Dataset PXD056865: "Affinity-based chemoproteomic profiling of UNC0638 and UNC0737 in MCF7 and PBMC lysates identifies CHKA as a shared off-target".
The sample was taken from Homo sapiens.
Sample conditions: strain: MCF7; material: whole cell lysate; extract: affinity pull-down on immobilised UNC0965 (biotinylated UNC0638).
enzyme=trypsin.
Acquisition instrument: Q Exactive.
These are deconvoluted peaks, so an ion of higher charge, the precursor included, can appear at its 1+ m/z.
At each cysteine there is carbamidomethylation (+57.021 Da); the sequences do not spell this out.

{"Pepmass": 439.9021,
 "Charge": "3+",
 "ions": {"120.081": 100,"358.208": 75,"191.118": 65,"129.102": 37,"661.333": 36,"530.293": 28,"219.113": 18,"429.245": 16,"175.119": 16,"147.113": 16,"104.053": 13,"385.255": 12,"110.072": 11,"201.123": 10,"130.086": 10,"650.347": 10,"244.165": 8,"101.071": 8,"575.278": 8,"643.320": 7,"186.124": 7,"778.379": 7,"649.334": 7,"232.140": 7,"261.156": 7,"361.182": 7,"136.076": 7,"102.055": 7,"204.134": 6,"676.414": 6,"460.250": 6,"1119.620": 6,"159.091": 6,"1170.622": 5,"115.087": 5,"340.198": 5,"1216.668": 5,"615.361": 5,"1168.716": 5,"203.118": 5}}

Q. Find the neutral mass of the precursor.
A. The calculation (m/z − 1.00728) × 3 returns 1316.684 Da.

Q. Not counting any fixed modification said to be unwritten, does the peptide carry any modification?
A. No, none to report.

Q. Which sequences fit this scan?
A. FTRPLQDVEGR
Probability: 0.99

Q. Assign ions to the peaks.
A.
120.08,Imm-F
175.12,y1
101.07,Imm-Q
575.28,y5
232.14,y2
361.18,y3
102.06,Imm-E
460.25,y4
1170.62,y10
615.36,b5
203.12,b3++

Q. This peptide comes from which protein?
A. Obscurin-like protein 1 (OBSL1, O75147), residues 343 to 353.

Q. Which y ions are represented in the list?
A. y1, y2, y3, y4, y5 and y10.

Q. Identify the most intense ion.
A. m/z 120.081 is labelled Imm-F, which refers to the immonium ion of phenylalanine.